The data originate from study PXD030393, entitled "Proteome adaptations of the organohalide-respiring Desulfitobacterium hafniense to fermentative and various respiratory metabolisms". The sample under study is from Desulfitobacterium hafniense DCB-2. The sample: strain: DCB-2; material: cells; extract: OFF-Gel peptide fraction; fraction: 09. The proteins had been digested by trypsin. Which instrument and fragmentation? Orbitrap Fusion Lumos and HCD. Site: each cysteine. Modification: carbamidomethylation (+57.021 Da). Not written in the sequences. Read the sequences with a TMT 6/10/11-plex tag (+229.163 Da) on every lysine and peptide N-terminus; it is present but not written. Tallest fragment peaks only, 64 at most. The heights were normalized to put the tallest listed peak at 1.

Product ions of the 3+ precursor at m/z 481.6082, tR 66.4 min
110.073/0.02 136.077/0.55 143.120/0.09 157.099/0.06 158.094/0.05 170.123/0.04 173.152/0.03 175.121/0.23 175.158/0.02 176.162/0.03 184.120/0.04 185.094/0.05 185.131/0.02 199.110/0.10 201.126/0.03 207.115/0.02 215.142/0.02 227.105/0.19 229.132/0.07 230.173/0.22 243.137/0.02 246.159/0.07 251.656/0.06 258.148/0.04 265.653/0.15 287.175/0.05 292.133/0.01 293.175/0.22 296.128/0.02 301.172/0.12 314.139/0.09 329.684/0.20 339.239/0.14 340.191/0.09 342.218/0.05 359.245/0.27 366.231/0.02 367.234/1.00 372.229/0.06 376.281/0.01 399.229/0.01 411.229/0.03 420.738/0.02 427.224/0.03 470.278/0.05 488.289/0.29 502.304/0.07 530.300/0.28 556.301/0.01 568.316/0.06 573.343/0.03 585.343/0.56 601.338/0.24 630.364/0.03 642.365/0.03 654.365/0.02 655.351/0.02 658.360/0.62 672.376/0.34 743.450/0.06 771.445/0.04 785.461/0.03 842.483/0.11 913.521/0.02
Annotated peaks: 175.121 y1 | 246.159 y2 | 359.245 y3 | 488.289 y4 | 585.343 y5 | 293.175 y5^2+ | 672.376 y6 | 785.461 y7 | 842.483 y8 | 913.521 y9 | 367.234 b1 | 184.120 b1^2+ | 530.300 b2 | 265.653 b2^2+ | 601.338 b3 | 301.172 b3^2+ | 658.360 b4 | 329.684 b4^2+ | 771.445 b5 | 158.094 y1-NH3 | 229.132 y2-NH3 | 342.218 y3-NH3 | 470.278 y4-H2O | 568.316 y5-NH3 | 654.365 y6-H2O | 655.351 y6-NH3 | 420.738 b6-H2O^2+ | 339.239 a1 | 502.304 a2 | 573.343 a3 | 630.364 a4 | 743.450 a5 | 157.099 SP-CO internal | 185.094 SP internal | 185.131 LA internal | 199.110 PE-CO internal | 201.126 IS internal | 215.142 EL-CO internal | 227.105 PE internal | 243.137 EL internal | 258.148 GIS internal | 292.133 YAG internal | 296.128 SPE-H2O internal | 314.139 SPE internal | 340.191 PEL internal | 411.229 PELA internal | 427.224 ISPE internal | 110.073 imm H | 136.077 imm Y | 230.173 tag ion
Top candidate: HYAGISPELAR
Conf.: 0.99
Alternatives: nothing close
Mods: only the fixed ones
Elemental formula: C62[13C]4H104N17[15N]O18
Intensity explained: 94%
Cleavages seen: 10 of 10
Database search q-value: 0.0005
Organism: Desulfitobacterium hafniense
Precursor neutral mass: 1441.803 Da
Residues whose order the peaks leave open: none